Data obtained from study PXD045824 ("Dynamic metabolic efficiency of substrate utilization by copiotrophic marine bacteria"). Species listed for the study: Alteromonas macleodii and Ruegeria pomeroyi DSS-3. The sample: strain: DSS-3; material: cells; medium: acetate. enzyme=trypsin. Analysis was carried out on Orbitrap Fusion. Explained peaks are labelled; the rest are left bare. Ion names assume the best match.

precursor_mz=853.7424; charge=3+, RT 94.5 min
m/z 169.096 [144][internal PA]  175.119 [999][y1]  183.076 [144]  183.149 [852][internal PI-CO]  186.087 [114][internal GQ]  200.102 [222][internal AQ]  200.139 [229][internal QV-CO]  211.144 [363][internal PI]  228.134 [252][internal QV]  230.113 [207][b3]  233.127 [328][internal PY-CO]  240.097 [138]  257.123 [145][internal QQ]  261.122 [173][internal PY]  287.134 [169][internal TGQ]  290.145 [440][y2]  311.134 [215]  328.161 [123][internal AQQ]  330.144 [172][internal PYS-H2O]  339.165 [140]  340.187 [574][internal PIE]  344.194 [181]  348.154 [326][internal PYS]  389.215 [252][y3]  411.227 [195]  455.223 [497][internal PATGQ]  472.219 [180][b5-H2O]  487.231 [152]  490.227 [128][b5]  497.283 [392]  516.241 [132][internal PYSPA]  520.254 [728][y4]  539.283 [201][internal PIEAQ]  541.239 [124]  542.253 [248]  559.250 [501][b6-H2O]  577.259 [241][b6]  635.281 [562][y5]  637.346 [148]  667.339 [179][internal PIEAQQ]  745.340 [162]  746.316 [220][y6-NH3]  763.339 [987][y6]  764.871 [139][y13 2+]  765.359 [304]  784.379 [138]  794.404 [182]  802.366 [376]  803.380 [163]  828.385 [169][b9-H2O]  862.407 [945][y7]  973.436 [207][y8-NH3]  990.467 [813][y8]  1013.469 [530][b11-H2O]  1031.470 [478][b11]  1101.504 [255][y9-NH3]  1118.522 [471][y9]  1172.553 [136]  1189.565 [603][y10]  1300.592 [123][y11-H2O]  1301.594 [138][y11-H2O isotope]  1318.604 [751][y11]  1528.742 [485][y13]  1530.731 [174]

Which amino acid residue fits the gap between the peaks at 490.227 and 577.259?
The difference is 87.032, which corresponds to serine (S), residue mass 87.032.

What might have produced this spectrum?
AGTPYSPATGQPIEAQQVQDMVDR - 0.99

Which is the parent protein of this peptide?
UvrABC system protein A (uvrA, Q5LRB1, Ruegeria pomeroyi), residues 118 to 141.